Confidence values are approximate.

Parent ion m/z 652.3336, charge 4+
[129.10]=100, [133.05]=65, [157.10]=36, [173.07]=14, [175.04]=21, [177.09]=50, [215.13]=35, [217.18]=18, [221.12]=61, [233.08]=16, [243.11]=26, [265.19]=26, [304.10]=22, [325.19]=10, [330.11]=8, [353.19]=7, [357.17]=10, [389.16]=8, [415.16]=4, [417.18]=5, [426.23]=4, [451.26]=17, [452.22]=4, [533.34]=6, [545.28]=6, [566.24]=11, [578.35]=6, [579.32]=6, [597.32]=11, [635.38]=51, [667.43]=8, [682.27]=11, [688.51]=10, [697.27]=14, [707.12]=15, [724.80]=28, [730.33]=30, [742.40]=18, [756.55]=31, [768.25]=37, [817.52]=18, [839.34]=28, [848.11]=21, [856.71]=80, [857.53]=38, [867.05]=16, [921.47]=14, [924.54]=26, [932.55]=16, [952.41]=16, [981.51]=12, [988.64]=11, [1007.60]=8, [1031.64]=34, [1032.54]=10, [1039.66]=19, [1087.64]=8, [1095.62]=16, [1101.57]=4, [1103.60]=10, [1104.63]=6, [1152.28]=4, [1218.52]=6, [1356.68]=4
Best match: GVM(ox)LQTLDSLWKEHLAAMDYLR (prob. 99%)
Modifications: oxidation on M3
Molecular formula: C116H184N30O34S2
Theoretical neutral mass: 2605.3033 Da
Error: +0.8 ppm
Intensity explained: 36%
Backbone bonds with an ion: 14 of 21
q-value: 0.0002
Measured neutral mass: 2605.305 Da
Residues whose order the peaks leave open: G1-V2, T6-L7, S9-K12, E13-H14, Y20-L21
Fragment matches: 129.10 a2 | 157.10 b2 or y1-18 | 175.04 y1 | 304.10 b3 | 389.16 a4 | 417.18 b4 | 451.26 y3 | 452.22 y3 iso1 | 566.24 y4 | 578.35 y14(3+) | 697.27 y5 | 742.40 b7-17 | 768.25 y6 | 817.52 y20(3+) | 839.34 y7 | 867.05 y14(2+) | 924.54 y15(2+) | 952.41 y8 | 1031.64 y17(2+) | 1095.62 y18(2+) | 1152.28 y19(2+) | 1218.52 y10

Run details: The proteins were cleaved with trypsin. Acquired on Orbitrap Fusion with HCD. Expect fragment mass errors of up to 0.5 m/z.